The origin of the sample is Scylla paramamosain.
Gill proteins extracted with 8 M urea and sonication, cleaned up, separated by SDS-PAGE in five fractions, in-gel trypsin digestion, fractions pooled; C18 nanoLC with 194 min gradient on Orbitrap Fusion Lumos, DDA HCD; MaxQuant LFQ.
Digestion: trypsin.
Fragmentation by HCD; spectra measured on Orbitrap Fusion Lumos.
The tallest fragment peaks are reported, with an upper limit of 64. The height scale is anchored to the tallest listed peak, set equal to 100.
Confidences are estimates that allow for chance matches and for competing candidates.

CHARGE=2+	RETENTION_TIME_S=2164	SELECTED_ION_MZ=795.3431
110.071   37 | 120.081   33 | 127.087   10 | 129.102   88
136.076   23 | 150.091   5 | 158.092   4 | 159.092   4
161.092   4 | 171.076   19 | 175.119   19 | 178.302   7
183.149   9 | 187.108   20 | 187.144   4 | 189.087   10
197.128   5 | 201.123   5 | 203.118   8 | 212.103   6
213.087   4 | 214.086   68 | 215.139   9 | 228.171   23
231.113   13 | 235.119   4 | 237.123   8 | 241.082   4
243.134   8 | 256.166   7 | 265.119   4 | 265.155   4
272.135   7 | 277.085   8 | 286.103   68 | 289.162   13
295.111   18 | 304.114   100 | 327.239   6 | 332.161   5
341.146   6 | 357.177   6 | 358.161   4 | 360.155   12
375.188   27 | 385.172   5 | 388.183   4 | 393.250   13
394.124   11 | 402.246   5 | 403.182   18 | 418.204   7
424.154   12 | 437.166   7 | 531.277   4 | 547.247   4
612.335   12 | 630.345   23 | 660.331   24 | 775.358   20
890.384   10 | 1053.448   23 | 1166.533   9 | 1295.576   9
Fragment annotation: {"y(1)": 175.119, "y(2)": 289.162, "y(3)": 418.204, "y(4)": 547.247, "y(5)": 660.331, "y(6)": 775.358, "y(6)++": 388.183, "y(7)": 890.384, "y(8)": 1053.448, "y(9)": 1166.533, "y(10)": 1295.576, "b(2)": 295.111, "b(3)": 424.154, "y(1)-NH3": 158.092, "y(2)-NH3": 272.135, "b(2)-CH4SO": 231.113, "b(3)-CH4SO": 360.155, "int DLE": 358.161, "int YDD": 394.124, "immonium F": 120.081, "immonium Y": 136.076}
What it could be:
1) FM[+15.9949]EIYDDLEENR | secure
Elemental formula: C68H100N16O26S
Calculated mass: 1588.6715 Da
Precursor error: +0.1 ppm
Matched intensity: 29%
Bond coverage: 10 of 11
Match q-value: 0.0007
Organism: Scylla paramamosain
Measured neutral mass: 1588.672 Da
Stretches of unproven order: F1-M2